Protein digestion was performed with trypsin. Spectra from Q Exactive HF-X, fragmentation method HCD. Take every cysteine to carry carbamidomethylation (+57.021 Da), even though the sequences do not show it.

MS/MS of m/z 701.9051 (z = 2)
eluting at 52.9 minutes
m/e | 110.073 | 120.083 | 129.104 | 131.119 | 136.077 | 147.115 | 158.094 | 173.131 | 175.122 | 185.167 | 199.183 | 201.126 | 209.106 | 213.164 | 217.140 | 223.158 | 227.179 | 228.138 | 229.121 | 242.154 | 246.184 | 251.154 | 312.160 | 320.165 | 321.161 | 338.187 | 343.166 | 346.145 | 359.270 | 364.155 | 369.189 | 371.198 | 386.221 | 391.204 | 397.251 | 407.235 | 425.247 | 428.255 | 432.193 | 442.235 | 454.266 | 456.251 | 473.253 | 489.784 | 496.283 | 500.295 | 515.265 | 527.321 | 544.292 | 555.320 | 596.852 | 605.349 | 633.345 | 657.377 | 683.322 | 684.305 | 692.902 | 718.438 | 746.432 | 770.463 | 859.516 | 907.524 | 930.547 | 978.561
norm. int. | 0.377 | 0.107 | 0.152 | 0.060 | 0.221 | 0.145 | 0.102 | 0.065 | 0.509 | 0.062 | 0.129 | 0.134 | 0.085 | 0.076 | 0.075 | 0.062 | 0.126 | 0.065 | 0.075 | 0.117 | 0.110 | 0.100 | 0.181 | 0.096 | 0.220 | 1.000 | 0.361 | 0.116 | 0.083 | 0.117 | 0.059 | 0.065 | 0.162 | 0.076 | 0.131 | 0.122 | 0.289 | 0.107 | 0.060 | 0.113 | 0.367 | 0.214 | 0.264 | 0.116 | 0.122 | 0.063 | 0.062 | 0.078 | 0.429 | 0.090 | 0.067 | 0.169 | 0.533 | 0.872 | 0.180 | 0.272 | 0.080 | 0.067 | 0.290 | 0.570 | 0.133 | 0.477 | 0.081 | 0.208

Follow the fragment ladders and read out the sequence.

From precursor m/z 701.9051 and charge 2+, the neutral mass comes to 1401.796 Da.

y series from the C-terminal end, starting value H2O + H+ (19.018):
y1 175.122: +156.104 = R
y3 386.221: +211.099 = possibly N + P
y4 473.253: +87.032 = S
y5 544.292: +71.039 = A
y6 657.377: +113.085 = L/I
y7 770.463: +113.086 = L/I
y8 907.524: +137.061 = H
y9 978.561: +71.037 = A
End of the y ladder to MH+: 424.24 = a gap that this step does not resolve

In the b series, reading runs from the N-terminus and begins at a proton (1.007):
b ion 312.160: +311.153 = a gap that this step does not resolve
b ion 425.247: +113.087 = L/I
b ion 496.283: +71.036 = A
b ion 633.345: +137.062 = H
b ion 746.432: +113.087 = L/I
b ion 859.516: +113.084 = L/I
b ion 930.547: +71.031 = A

Combined: <gap 311.153>LAHLLAS<gap 211.099>R. These steps give only the mass of each gap. Any L could be I.

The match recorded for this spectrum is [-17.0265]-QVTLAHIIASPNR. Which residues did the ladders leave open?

Gap 311.153 -> [-17.0265]-QVT (311.148)
Gap 211.099 -> PN (211.096)
The peptide's calculated mass is 1401.773 Da.

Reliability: confident, 99%
Peak labels:
- 175.122: y(1)+ +R
- 386.221: y(3)+ +PN
- 473.253: y(4)+ +S
- 544.292: y(5)+ +A
- 657.377: y(6)+ +I
- 770.463: y(7)+ +I
- 907.524: y(8)+ +H
- 454.266: y(8)++
- 978.561: y(9)+ +A
- 489.784: y(9)++
- 596.852: y(11)++ +TL
- 312.160: b(3)+ +[-17.0265]-QVT
- 425.247: b(4)+ +L
- 496.283: b(5)+ +A
- 633.345: b(6)+ +H
- 746.432: b(7)+ +I
- 859.516: b(8)+ +I
- 930.547: b(9)+ +A
- 158.094: y(1)-NH3+
- 407.235: b(4)-H2O+
- 500.295: b(10)-H2O++
- 397.251: a(4)+
- 605.349: a(6)+
- 718.438: a(7)+
- 692.902: precursor-H2O++
- 173.131: int(VT-CO)
- 199.183: int(II-CO)
- 201.126: int(VT)
- 209.106: int(AH)
- 223.158: int(HI-CO)
- 227.179: int(II)
- 251.154: int(HI)
- 110.073: imm H